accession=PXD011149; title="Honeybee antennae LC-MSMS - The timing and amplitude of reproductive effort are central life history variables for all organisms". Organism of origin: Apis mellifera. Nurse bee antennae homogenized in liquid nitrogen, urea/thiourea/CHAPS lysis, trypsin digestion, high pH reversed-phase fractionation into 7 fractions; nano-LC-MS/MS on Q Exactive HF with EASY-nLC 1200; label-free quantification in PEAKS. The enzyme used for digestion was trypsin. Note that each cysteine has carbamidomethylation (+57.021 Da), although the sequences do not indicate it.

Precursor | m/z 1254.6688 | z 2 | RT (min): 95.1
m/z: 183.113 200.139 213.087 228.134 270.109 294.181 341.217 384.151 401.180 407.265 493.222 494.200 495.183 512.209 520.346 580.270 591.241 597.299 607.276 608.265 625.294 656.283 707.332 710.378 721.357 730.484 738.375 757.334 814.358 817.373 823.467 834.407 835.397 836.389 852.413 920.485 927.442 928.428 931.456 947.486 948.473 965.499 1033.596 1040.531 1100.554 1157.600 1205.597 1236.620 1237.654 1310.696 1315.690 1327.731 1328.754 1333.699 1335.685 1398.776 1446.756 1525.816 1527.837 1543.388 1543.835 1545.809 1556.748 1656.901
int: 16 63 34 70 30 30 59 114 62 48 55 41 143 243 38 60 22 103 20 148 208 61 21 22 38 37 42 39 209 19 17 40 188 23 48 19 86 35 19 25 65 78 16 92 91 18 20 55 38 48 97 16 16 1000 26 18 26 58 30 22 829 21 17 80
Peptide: QVLPDGNQIPLPPVLLGTYGSDSK, high, 99%
Mods: none
Elemental formula: C113H182N28O36
Precursor error: -1.6 ppm
Matched intensity: 75%
Bond coverage: 12 of 23
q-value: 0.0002
Species: Apis mellifera
Precursor neutral mass: 2507.323 Da
Fragment annotation:
- a(2)+, 200.139
- int. PD, 213.087
- b(2)+, 228.134
- int. PDG, 270.109
- int. PPV, 294.181
- b(3)+, 341.217
- int. PDGN, 384.151
- int. LPPV, 407.265
- y(5)+, 493.222
- int. PDGNQ, 512.209
- int. PPVLL, 520.346
- int. PDGNQI, 625.294
- y(6)+, 656.283
- b(7)-NH3+, 707.332
- y(7)+, 757.334
- y(8)+, 814.358
- b(8)-H2O+, 834.407
- b(8)-NH3+, 835.397
- b(8)+, 852.413
- y(9)+, 927.442
- b(9)-H2O+, 947.486
- b(9)-NH3+, 948.473
- b(9)+, 965.499
- y(10)+, 1040.531
- y(13)-H2O+, 1315.690
- y(13)+, 1333.699
- y(14)+, 1446.756
- y(15)-H2O+, 1525.816
- y(15)+, 1543.835
- y(16)+, 1656.901